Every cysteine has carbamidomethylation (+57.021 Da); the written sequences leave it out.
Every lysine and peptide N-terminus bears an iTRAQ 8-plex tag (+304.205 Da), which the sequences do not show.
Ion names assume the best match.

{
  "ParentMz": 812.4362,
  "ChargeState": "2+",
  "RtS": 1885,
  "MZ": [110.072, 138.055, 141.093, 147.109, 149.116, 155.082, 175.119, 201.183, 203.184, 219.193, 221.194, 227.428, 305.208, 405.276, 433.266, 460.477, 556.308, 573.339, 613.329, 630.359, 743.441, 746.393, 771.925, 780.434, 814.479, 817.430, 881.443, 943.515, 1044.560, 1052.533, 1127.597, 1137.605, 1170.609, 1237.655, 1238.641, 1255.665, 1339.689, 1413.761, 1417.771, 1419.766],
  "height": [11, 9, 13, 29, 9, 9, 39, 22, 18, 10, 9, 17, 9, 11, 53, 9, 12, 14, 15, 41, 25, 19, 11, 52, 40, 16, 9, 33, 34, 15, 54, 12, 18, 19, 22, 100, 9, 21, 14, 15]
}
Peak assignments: b1 (433.27); precursor-CH4SO^2 (780.43); y6 (630.36); y8 (814.48); y1 (175.12); y10 (1044.56); y9 (943.52); y7 (743.44); y6-NH3 (613.33); y5 (573.34); y5-NH3 (556.31); a1 (405.28); b5 (881.44)
Ranked matches:
1) QM[Oxidation]TEALGPSTIR: 99%
PTMs: oxidation on M2
Molecular formula: C61[13C]7H118N19[15N]O23S
Theoretical neutral mass: 1622.8605 Da
Precursor error: -1.6 ppm
Share of listed intensity explained: 42%
Backbone bonds with an ion: 8 of 11
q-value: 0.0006
Organism: Capra hircus
Stretches of unproven order: P8-I11

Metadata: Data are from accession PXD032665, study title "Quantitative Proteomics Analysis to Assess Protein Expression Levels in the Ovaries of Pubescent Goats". The material is from Capra hircus. Experimental condition: strain: Anhui white goat; material: ovary; itraq mix: prepubertal and pubertal ovaries. Digestion of the proteins employed trypsin. These spectra were measured on Q Exactive HF.